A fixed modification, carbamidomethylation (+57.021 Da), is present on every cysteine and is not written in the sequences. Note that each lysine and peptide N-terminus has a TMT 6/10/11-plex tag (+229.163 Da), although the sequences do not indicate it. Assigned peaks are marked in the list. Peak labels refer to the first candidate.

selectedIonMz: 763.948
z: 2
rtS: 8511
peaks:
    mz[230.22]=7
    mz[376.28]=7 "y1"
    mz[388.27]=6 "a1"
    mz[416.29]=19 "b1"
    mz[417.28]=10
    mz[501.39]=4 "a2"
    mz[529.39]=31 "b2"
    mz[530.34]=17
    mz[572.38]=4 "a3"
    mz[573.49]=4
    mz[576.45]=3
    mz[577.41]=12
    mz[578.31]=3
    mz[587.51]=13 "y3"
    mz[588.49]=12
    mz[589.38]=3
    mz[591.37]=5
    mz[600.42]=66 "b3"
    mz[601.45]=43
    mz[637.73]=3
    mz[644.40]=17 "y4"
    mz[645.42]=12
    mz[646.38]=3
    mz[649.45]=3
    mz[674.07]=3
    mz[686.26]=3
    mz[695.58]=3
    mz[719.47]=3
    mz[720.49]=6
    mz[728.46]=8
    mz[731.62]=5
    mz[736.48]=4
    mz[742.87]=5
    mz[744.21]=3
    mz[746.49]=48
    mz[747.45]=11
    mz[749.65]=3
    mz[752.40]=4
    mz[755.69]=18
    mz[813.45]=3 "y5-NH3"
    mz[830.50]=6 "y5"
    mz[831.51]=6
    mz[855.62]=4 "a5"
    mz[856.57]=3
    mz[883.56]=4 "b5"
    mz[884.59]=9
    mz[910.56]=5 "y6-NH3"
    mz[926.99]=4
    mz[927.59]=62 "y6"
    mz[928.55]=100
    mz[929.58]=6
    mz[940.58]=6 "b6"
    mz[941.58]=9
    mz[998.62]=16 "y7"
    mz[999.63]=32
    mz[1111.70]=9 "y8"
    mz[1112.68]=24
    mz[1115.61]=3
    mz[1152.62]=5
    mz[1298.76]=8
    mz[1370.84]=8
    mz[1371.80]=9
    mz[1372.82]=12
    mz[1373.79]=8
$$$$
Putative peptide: WLAPWGPNK, probability 99%
Modifications: only the fixed ones
Elemental formula: C69[13C]8H113N15[15N]2O15
Matched intensity: 35%
Cleavages seen: 7 of 8
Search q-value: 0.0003
From protein: Protein wntless homolog (Wls, Q6DID7)
Position in protein: 62-70

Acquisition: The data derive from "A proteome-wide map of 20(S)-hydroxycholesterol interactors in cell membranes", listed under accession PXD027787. The biological source of the sample is Mus musculus. Sample conditions: strain: NIH3T3; material: cell lysate; extract: biotinylated 20(S)-hydroxycholesterol probe pulldown; method: TMT6plex labelling, real-time search. The proteins underwent trypsin digestion. The fragmentation method was CID. The fragment scans are low resolution (about ±0.5 m/z).